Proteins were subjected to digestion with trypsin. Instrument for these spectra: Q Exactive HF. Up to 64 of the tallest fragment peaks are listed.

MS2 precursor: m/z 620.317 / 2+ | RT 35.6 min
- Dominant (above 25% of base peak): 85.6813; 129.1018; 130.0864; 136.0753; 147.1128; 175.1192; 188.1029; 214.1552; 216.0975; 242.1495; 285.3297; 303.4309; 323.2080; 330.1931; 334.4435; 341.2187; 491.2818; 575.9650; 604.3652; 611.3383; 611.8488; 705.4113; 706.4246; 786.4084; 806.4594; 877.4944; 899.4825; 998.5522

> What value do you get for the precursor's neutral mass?
(m/z − 1.00728) × 2 = 1238.619 Da.

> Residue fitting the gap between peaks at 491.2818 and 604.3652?
It works out to 113.0834, which fits leucine or isoleucine (L/I) (residue mass 113.0841).

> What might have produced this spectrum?
* NTM(ox)ATTLSGTVK [very strong]

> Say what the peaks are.
y1-H2O 129.1018
y1-NH3 130.0864
y1 147.1128
a2 188.1029
b2 216.0975
y5 491.2818
y6 604.3652
y7 705.4113
y8 806.4594
y9 877.4944

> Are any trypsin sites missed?
Zero missed sites.

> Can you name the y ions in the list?
y1, y5, y6, y7, y8 and y9.